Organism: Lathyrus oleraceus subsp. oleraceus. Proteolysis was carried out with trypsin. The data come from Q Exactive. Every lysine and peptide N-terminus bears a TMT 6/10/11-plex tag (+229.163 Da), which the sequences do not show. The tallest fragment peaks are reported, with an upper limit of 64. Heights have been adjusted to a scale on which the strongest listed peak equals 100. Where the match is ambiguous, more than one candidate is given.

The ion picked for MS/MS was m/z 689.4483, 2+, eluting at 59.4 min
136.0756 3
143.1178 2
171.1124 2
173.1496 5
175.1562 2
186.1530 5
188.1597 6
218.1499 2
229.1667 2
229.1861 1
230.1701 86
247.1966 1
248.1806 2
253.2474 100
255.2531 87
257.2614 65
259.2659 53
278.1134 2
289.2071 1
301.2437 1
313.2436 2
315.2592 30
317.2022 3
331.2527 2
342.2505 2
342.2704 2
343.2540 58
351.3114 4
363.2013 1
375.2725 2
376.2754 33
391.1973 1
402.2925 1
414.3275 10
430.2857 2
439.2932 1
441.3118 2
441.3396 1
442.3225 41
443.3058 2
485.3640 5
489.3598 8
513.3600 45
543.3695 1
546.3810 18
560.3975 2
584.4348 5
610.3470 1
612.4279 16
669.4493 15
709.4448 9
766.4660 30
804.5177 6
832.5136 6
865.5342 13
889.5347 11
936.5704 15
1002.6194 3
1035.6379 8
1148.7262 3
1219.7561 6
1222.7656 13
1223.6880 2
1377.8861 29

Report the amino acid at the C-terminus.
Lysine (K)

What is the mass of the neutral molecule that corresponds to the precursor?
1376.882 Da, where the mass equals 2 times (m/z − 1.00728).

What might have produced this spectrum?
LVAVGYGIK
Match probability: 0.99
Alternative assignments: none found

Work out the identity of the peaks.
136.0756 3 immonium Y
143.1178 2 VA-28 internal
171.1124 2 VA internal
173.1496 5 ?
175.1562 2 ?
186.1530 5 ?
188.1597 6 ?
218.1499 2 ?
229.1667 2 ?
229.1861 1 ?
230.1701 86 whole tag
247.1966 1 ?
248.1806 2 ?
253.2474 100 ?
255.2531 87 ?
257.2614 65 ?
259.2659 53 ?
278.1134 2 GYG internal
289.2071 1 ?
301.2437 1 ?
313.2436 2 ?
315.2592 30 a1
317.2022 3 ?
331.2527 2 ?
342.2505 2 ?
342.2704 2 ?
343.2540 58 b1
351.3114 4 ?
363.2013 1 ?
375.2725 2 ?
376.2754 33 y1
391.1973 1 AVGY internal
402.2925 1 ?
414.3275 10 a2
430.2857 2 ?
439.2932 1 ?
441.3118 2 ?
441.3396 1 ?
442.3225 41 b2
443.3058 2 ?
485.3640 5 a3
489.3598 8 y2
513.3600 45 b3
543.3695 1 ?
546.3810 18 y3
560.3975 2 ?
584.4348 5 a4
610.3470 1 ?
612.4279 16 b4
669.4493 15 b5
709.4448 9 y4
766.4660 30 y5
804.5177 6 a6
832.5136 6 b6
865.5342 13 y6
889.5347 11 b7
936.5704 15 y7
1002.6194 3 b8
1035.6379 8 y8
1148.7262 3 ?
1219.7561 6 ?
1222.7656 13 ?
1223.6880 2 ?
1377.8861 29 precursor

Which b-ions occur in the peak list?
b1, b2, b3, b4, b5, b6, b7 and b8.

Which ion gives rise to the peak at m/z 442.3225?
At m/z 442.3225: b2, corresponding to the first 2 residues (LV), charge 1+.

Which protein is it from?
Translation elongation factor EF1B beta/delta subunit guanine nucleotide exchange domain-containing protein (KIW84_020638, A0A9D4Y628, Pisum sativum), residues 173 to 181.